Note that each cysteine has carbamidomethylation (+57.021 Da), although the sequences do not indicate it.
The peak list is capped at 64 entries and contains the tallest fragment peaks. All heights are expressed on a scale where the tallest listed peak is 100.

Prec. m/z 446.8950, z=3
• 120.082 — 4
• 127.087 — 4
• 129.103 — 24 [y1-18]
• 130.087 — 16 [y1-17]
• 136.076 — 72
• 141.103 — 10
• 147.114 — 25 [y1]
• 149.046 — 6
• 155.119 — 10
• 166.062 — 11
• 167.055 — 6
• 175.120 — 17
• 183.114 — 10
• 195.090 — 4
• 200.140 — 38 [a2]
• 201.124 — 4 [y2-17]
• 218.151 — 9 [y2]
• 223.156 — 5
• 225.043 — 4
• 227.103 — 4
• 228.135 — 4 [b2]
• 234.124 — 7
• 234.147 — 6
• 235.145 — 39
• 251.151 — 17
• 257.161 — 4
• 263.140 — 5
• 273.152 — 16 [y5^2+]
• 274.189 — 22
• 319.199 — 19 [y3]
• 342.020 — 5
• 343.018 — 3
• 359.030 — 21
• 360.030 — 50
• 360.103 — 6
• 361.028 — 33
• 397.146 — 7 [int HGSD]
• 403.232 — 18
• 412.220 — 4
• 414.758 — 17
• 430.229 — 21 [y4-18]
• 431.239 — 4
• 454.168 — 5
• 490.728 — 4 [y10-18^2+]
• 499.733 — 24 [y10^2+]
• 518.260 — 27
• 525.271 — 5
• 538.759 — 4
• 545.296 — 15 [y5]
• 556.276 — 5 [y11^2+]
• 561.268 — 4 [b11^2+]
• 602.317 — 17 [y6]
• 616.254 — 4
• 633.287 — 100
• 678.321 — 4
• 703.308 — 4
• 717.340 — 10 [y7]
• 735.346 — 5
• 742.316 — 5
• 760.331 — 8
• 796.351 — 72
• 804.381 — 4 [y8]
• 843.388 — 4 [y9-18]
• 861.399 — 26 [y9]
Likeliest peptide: NIIHGSDGPETAK
Assignment confidence: 99%
Calculated mass: 1337.6575 Da; Error: +4.2 ppm; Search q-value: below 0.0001; Precursor neutral mass: 1337.663 Da

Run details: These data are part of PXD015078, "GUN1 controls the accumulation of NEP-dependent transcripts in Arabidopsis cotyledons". This sample is of Arabidopsis thaliana origin. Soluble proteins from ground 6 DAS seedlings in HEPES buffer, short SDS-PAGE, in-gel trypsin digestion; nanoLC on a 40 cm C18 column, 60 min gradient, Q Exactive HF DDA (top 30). Conditions of this sample: strain: Col-0; genotype: wild type; material: seedlings (cotyledons); treatment: none (no lincomycin); time: 6 days after sowing; extract: soluble protein fraction. Protein digestion was performed with trypsin.